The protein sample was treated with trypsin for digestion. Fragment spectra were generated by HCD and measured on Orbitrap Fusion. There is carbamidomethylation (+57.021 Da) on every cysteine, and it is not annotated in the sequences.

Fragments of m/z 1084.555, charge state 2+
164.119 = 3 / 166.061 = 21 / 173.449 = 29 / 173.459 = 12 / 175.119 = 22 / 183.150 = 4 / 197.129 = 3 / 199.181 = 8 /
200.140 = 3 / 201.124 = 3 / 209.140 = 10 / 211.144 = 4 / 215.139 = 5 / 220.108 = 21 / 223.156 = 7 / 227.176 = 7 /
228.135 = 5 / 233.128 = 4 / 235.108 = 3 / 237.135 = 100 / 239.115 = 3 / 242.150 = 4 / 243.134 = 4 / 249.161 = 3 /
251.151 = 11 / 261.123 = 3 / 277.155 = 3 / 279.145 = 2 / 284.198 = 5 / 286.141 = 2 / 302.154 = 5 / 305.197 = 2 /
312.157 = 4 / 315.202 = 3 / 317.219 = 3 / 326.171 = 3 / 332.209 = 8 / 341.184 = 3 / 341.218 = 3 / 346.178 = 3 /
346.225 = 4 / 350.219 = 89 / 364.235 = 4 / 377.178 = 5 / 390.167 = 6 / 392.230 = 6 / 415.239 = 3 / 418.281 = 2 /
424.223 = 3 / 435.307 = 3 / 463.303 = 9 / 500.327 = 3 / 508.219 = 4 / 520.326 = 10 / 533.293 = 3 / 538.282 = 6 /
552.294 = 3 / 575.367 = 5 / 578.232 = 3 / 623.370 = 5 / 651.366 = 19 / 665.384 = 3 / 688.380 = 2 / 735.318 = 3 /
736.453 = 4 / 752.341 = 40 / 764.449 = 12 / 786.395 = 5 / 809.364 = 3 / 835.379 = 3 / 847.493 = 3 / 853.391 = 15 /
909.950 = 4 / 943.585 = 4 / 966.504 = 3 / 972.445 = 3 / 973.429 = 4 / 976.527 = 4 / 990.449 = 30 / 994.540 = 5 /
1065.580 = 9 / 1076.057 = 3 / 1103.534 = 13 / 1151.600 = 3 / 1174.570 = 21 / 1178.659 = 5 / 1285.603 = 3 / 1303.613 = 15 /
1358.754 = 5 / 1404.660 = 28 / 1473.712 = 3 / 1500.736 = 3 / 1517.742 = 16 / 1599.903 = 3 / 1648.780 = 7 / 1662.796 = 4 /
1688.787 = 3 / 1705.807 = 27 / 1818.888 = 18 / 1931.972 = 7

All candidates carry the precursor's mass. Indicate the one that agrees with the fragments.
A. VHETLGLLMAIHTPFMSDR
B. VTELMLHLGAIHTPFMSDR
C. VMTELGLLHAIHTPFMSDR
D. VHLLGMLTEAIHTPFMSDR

D; VHLLGMLTEAIHTPFMSDR. Matched b and y fragment ions: 15 for A, 13 for B, 12 for C and 26 for D.

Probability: 99%
Peaks accounted for: 237.135: b2; 350.219: b3; 752.341: y6; 990.449: y8; 1404.660: y12; 1705.807: y15; 175.119: y1; 1174.570: y10; 651.366: b6; 1818.888: y16; 1517.742: y13; 853.391: y7; 1303.613: y11; 1103.534: y9; 764.449: b7; 251.151: int. HL; 520.326: b5; 209.140: a2; 1065.580: b10; 463.303: b4; 199.181: int. LL-CO; 332.209: b3-H2O; 223.156: int. HL-CO; 1931.972: y17; 227.176: int. LL; 1648.780: y14; 1178.659: b11; 215.139: int. LT; 284.198: int. LLG; 302.154: int. LGM; 377.178: y3; 994.540: b9; 623.370: a6; 976.527: b9-H2O; 508.219: y4; 909.950: y16^2; 973.429: y8-NH3; 364.235: int. HLL; 736.453: a7; 197.129: int. LT-H2O; 735.318: y6-NH3; 835.379: y7-H2O; 1688.787: y15-NH3; 972.445: y8-H2O; 346.178: int. MLT; 239.115: int. HT; 578.232: int. PFMSD; 533.293: b10^2; 1285.603: y11-H2O; 847.493: b8-H2O; 435.307: a4; 415.239: int. LLGM